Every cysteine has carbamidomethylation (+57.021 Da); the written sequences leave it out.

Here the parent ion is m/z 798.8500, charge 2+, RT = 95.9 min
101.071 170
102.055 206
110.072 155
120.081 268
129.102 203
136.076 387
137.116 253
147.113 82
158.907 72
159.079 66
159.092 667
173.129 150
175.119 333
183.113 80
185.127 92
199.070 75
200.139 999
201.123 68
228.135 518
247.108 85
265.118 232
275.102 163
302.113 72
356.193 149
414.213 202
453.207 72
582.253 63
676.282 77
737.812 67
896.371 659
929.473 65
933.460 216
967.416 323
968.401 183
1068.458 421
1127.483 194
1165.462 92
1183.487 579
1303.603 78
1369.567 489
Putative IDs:
  NLWDTAGQEEYDR [very strong, 99%]
Modified residues: none; Precursor mass error: +0.1 ppm; Bond coverage: 8 of 12; Protein: Rho-related GTP-binding protein RhoG (RHOG, P84095); Position in protein: 54-66; Measured neutral mass: 1595.685 Da
Assignments:
m/z 101.07: immonium Q
m/z 102.06: immonium E
m/z 136.08: immonium Y
m/z 159.09: immonium W
m/z 175.12: y1
m/z 200.14: a2
m/z 228.14: b2
m/z 302.11: int(WD)
m/z 414.21: b3
m/z 453.21: y3
m/z 582.25: y4
m/z 676.28: y11-18^2+
m/z 896.37: y7
m/z 967.42: y8
m/z 1068.46: y9
m/z 1183.49: y10
m/z 1369.57: y11

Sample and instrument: Species sampled: Homo sapiens. Peptide fragmentation: HCD.